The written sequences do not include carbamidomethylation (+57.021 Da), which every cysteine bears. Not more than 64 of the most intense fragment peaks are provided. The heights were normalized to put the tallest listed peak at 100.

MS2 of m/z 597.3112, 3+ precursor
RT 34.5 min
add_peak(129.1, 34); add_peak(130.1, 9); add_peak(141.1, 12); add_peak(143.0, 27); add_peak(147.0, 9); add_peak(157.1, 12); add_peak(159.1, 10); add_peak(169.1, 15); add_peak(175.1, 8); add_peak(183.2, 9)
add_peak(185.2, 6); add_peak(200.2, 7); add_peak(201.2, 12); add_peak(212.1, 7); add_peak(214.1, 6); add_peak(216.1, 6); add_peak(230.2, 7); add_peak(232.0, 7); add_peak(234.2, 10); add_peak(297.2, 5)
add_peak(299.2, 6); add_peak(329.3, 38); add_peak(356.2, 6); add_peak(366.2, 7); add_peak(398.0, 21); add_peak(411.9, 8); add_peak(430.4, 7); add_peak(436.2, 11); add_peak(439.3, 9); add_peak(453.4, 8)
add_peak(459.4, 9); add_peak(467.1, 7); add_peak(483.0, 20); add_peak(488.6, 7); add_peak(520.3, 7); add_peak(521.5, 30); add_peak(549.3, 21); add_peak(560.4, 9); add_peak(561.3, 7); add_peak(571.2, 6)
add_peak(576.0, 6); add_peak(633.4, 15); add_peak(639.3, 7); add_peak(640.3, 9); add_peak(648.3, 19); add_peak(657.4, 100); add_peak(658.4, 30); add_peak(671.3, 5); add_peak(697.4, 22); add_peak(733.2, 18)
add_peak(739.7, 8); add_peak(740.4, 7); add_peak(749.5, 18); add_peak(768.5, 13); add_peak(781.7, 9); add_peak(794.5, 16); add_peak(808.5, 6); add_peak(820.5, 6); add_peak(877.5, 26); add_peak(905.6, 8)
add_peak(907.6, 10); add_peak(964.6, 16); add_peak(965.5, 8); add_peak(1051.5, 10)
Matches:
1. IDPAKDADGLHPTNLGR, 99%
Modified residues: none; Elemental formula: C76H124N24O26; Monoisotopic mass: 1788.9119 Da; Precursor mass error: -0.1 ppm; Bond coverage: 14 of 16; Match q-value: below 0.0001; Source protein: Bifunctional protein FolD (folD, A0QSY5); Location: 113-129; Protein's organism: Mycolicibacterium smegmatis; Order not fixed by the main ion series: I1-D2, N14-L15
Fragment assignments: 175.1 is y1, 232.0 is y2, 459.4 is y4, 230.2 is y4^2, 560.4 is y5, 657.4 is y6, 329.3 is y6^2, 794.5 is y7, 398.0 is y7^2, 907.6 is y8, 964.6 is y9, 576.0 is y11^2, 633.4 is y12^2, 697.4 is y13^2, 733.2 is y14^2, 781.7 is y15^2, 521.5 is y15^3, 640.3 is b6, 356.2 is b7^2, 157.1 is y1-18, 214.1 is y2-18, 639.3 is y6-18, 201.2 is a2, 658.4 is y6 isotope, 965.5 is y9 isotope

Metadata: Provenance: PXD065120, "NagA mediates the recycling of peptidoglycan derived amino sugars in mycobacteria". This one is from Mycolicibacterium smegmatis. The sample: material: whole cells; medium: Middlebrook 7H9; time: mid-exponential phase (OD600 0.8); genotype: wild type. Proteins were cut into peptides with trypsin. Note that the instrument was Orbitrap Fusion. Fragment m/z values are accurate only to about 0.5.